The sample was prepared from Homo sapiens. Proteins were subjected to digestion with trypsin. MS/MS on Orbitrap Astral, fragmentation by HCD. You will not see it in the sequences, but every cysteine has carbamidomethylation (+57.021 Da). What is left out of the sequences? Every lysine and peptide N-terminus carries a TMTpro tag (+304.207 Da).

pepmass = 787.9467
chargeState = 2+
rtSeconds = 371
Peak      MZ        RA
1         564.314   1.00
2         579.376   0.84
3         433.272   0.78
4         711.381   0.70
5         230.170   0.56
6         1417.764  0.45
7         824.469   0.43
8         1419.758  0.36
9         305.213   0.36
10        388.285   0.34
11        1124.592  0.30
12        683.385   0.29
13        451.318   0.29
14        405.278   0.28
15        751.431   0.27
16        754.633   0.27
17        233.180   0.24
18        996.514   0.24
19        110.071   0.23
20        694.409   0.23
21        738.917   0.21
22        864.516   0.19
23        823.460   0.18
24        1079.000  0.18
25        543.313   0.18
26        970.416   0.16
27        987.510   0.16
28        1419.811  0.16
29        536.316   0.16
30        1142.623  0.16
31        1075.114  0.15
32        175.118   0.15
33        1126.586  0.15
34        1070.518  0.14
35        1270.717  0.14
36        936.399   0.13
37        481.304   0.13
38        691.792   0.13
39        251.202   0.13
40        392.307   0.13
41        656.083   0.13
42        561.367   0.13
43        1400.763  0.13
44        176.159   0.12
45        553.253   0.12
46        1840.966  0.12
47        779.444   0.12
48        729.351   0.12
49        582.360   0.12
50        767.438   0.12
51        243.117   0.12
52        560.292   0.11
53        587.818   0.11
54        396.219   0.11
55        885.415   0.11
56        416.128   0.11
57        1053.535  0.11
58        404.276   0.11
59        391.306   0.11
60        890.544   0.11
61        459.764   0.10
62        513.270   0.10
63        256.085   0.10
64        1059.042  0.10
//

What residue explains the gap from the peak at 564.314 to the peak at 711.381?
The residue mass of phenylalanine (F) is 147.068, which matches the gap of 147.067.

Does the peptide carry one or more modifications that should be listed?
None.

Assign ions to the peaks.
305.21: whole tag, 405.28: a_1, 433.27: b_1, 451.32: y_1, 536.32: a_2, 561.37: y_3-H2O, 564.31: b_2, 579.38: y_3, 683.39: a_3, 694.41: y_4, 711.38: b_3, 751.43: y_5, 779.44: prec-NH3^2+, 824.47: b_4, 864.52: y_6, 996.51: b_6, 1053.54: b_7, 1124.59: b_8, 1142.62: y_8

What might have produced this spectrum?
QMFIGDGAK
Probability: 0.99

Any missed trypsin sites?
Count: 0.